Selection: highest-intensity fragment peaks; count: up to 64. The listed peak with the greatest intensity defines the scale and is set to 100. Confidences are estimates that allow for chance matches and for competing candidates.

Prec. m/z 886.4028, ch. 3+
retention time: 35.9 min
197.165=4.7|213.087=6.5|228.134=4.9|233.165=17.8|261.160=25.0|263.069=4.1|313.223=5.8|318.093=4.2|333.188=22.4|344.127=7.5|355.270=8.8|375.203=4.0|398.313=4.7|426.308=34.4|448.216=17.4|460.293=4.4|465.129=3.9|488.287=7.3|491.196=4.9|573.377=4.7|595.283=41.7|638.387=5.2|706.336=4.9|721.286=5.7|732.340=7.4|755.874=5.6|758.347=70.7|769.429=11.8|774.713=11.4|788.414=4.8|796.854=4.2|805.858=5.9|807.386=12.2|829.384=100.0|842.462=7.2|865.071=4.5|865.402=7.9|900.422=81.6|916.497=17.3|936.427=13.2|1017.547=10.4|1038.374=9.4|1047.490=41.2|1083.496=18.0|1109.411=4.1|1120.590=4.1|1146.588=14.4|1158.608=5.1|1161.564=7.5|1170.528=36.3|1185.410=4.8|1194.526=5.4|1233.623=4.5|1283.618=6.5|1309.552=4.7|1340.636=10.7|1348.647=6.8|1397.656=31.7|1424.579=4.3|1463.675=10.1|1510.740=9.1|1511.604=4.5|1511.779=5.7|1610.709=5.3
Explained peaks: y3 +SAR (333.19) | y4 +D (448.22) | y5 +F (595.28) | y6 +Y (758.35) | y7 +A (829.38) | y8 +A (900.42) | y9 +F (1047.49) | y10 +M[+15.9949] (1194.53) | y11 +D (1309.55) | y12 +D (1424.58) | y13 +S (1511.60) | b3 +KLL (355.27) | b4 +A (426.31) | b6 +PD (638.39) | b7 +M (769.43) | b8 +F (916.50) | b9 +T (1017.55) | b10 +E (1146.59) | b11 +S (1233.62) | b12 +D (1348.65) | b13 +D (1463.68) | b13++ (732.34) | b14 +M[+15.9949] (1610.71) | b14++ (805.86) | b14-H2O++ (796.85) | a4 (398.31) | prec-CH4SO+++ (865.07) | int PD (213.09) | int DM[+15.9949] (263.07) | int SDD (318.09) | int PDM (344.13) | int SDDM[+15.9949] (465.13) | int PDMF (491.20) | int PDMFTE (721.29) | prec-CH4SO+++ isotope (865.40)
Possible identities:
1) KLLAPDMFTESDDM[+15.9949]FAAYFDSAR [firm]
Molecular formula: C118H173N27O39S2
Monoisotopic mass: 2656.1825 Da
Mass error: +1.5 ppm
Matched intensity: 67%
Backbone bonds with an ion: 17 of 22
Source protein: Serine/threonine-protein kinase PRP4 homolog (PRP4K, Q13523)
Position in protein: 626-648
Protein's organism: Homo sapiens
Neutral mass: 2656.187 Da
Order taken from the database: K1-L3, P5-D6, S21-R23

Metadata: The biological source of the sample is Homo sapiens. Sample details: strain: HEK293T; material: cells; treatment: MAGED2 wild type bait; genotype: MAGED2 wild type. Protein cleavage by trypsin. For these spectra the fragmentation method was HCD.